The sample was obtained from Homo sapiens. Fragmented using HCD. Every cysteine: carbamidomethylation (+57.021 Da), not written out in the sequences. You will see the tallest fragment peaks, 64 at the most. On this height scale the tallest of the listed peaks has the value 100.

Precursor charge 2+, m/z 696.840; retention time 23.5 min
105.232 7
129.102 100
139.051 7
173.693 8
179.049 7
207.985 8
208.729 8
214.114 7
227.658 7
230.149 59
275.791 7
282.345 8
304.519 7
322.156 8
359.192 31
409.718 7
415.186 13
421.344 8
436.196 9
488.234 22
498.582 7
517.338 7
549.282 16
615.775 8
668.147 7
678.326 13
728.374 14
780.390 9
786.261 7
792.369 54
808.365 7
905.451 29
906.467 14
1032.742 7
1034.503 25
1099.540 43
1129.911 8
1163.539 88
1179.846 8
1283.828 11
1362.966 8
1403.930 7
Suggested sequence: TKEEINELNRM[Oxidation] 99%
PTMs: oxidation on M11 | Chemical formula: C56H97N17O22S | Calculated mass: 1391.6715 Da | Bond coverage: 8 of 10 | Stretches of unproven order: T1-K2, R10-M11
Marked peaks: b2 230.149; y2 322.156; b3 359.192; y3 436.196; b4 488.234; y4 549.282; y5 678.326; y6-CH4SO 728.374; y6 792.369; y7 905.451; y8 1034.503; y9-CH4SO 1099.540; y9 1163.539